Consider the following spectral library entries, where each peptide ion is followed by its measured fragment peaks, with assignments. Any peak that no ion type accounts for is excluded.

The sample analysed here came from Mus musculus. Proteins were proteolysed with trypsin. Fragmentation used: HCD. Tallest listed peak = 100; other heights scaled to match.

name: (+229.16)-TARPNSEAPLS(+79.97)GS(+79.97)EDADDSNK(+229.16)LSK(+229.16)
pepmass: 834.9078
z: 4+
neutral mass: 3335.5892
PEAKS
(230.171; 100) <cleaved tag>
(567.868; 85) <y(6)++>
(493.268; 79) <b(7)++>
(528.788; 53) <b(8)++>
(463.309; 46) <y(2)>
(625.381; 44) <y(7)++>
(718.414; 36) <y(9)++>
(985.528; 36) <b(7)>
(577.313; 34) <b(9)++>
(576.393; 27) <y(3)>
(1056.571; 26) <b(8)>
(376.277; 23) <y(1)>
(541.332; 21) <b(3)-NH3>
(633.854; 19) <b(10)++>
(903.968; 18) <y(13)-H3PO4++ isotope>
(668.367; 16) <b(11)-H3PO4++>
(467.329; 14) <y(4)++>
(968.502; 13) <b(7)-NH3>
(775.924; 13) <y(10)++>
(524.351; 12) <y(5)++>
(279.682; 12) <b(3)++>
(697.376; 12) <b(12)-H3PO4++ isotope>
(1039.537; 12) <b(8)-NH3>
(696.876; 11) <b(12)-H3PO4++>
(102.056; 11) <immonium E>
(903.468; 11) <y(13)-H3PO4++>
(840.447; 11) <y(11)++>
Confidence: 0.99

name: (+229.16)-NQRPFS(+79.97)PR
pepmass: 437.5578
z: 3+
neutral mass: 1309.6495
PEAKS
(272.172; 100) <y(2)>
(175.119; 82) <y(1)>
(230.171; 71) <cleaved tag>
(404.899; 69) <prec-H3PO4+++>
(471.263; 52) <b(6)-H3PO4++>
(314.691; 36) <b(3)++>
(585.315; 31) <y(5)-H3PO4>
(112.088; 30) <immonium R-NH3>
(344.214; 25) <b(1)>
(472.273; 24) <b(2)>
(158.093; 16) <y(1)-NH3>
(611.346; 15) <b(3)-NH3>
(488.263; 14) <y(4)-H3PO4>
(255.146; 13) <y(2)-NH3>
(363.218; 11) <b(4)++>
(455.247; 9) <b(2)-NH3>
(293.161; 8) <y(5)-H3PO4++>
(254.162; 7) <y(2)-H2O>
(341.194; 6) <y(3)-H3PO4>
(529.289; 6) <int(QRPF)>
(306.177; 4) <b(3)-NH3++>
(316.220; 4) <a(1)>
(120.081; 3) <immonium F>
Confidence: 0.99

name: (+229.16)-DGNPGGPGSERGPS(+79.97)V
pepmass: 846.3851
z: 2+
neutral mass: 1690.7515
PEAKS
(797.397; 100) <prec-H3PO4++>
(516.264; 27) <b(3)>
(230.171; 18) <cleaved tag>
(1078.532; 18) <y(12)-H3PO4>
(806.404; 17) <b(7)-H2O>
(345.198; 16) <b(1)>
(488.269; 15) <a(3)>
(738.857; 14) <b(14)-H3PO4++>
(727.359; 13) <b(6)>
(627.308; 13) <b(11)++>
(1249.595; 10) <y(14)-H3PO4>
(187.108; 8) <y(2)-H3PO4>
(402.220; 8) <b(2)>
(670.338; 6) <b(5)>
(497.283; 6) <y(5)-H3PO4>
(613.312; 5) <b(4)>
(155.082; 3) <int(PG)>
(981.480; 3) <y(11)-H3PO4>
(655.820; 2) <b(12)++>
(374.225; 2) <a(2)>
(704.345; 2) <b(13)++>
(924.456; 2) <y(10)-H3PO4>
(1097.507; 2) <b(10)>
(968.461; 2) <b(9)>
(713.362; 2) <y(7)-H3PO4>
(539.768; 2) <y(12)-H3PO4++>
(881.431; 2) <b(8)>
(1293.599; 2) <b(12)-NH3>
Confidence: 0.99

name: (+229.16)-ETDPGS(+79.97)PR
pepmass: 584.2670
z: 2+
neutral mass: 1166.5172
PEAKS
(575.289; 100) <b(3)>
(495.269; 93) <y(5)-H3PO4>
(272.172; 47) <y(2)>
(535.279; 23) <prec-H3PO4++>
(175.120; 21) <y(1)>
(798.386; 11) <b(6)-H3PO4>
(359.213; 10) <b(1)>
(230.171; 9) <cleaved tag>
(255.146; 8) <y(2)-NH3>
(460.261; 7) <b(2)>
(557.279; 6) <b(3)-H2O>
(341.194; 5) <y(3)-H3PO4>
(112.088; 5) <immonium R-NH3>
(331.219; 3) <a(1)>
(729.364; 2) <b(5)>
(102.056; 2) <immonium E>
(432.269; 2) <a(2)>
(158.093; 2) <y(1)-NH3>
(155.082; 2) <int(PG)>
(157.109; 2) <y(1)-H2O>
Confidence: 0.99

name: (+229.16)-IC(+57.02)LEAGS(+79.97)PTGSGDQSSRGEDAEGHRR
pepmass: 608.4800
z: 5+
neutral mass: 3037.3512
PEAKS
(503.287; 100) <b(2)>
(745.414; 76) <b(4)>
(363.195; 64) <y(6)++>
(175.120; 63) <y(1)>
(616.370; 46) <b(3)>
(600.939; 45) <y(17)+++>
(634.622; 42) <y(18)+++>
(102.056; 36) <immonium E>
(343.255; 33) <b(1)>
(495.571; 33) <y(13)+++>
(263.155; 32) <y(4)++>
(230.171; 28) <cleaved tag>
(816.450; 24) <b(5)>
(717.418; 18) <a(4)>
(588.375; 17) <a(3)>
(942.497; 16) <b(7)-H3PO4>
(734.339; 14) <y(13)-NH3++>
(112.088; 14) <immonium R-NH3>
(315.260; 13) <a(1)>
(475.291; 13) <a(2)>
(110.072; 13) <immonium H>
(581.930; 12) <y(16)+++>
(670.309; 11) <y(12)-NH3++>
(552.921; 11) <y(15)+++>
(133.044; 10) <immonium C(cam)>
(892.392; 10) <y(17)-NH3++>
(667.308; 9) <y(19)+++ isotope>
(420.708; 9) <y(7)++>
(159.077; 9) <int(TG)>
(508.277; 8) <y(4)-NH3>
(942.921; 7) <y(18)-NH3++>
(513.741; 7) <y(9)++>
(145.061; 7) <int(GS)>
(666.974; 7) <y(19)+++>
(873.471; 7) <b(6)>
(742.854; 7) <y(13)++>
Confidence: 0.90

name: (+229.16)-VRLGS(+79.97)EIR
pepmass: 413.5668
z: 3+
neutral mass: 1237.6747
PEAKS
(380.907; 100) <prec-H3PO4+++>
(288.203; 81) <y(2)>
(175.119; 62) <y(1)>
(427.259; 42) <b(6)-H3PO4++>
(468.315; 35) <b(2)-NH3>
(543.290; 33) <y(5)-H3PO4>
(230.171; 27) <cleaved tag>
(362.738; 27) <b(5)-H3PO4++>
(329.239; 27) <b(1)>
(112.087; 24) <immonium R-NH3>
(243.174; 23) <b(2)++>
(158.093; 16) <y(1)-NH3>
(301.244; 16) <a(1)>
(656.375; 12) <y(6)-H3PO4>
(328.228; 11) <b(4)++>
(486.268; 6) <y(4)-H3PO4>
(417.247; 5) <y(3)>
(271.179; 4) <y(2)-NH3>
(399.237; 4) <y(3)-H2O>
(102.056; 4) <immonium E>
Confidence: 0.99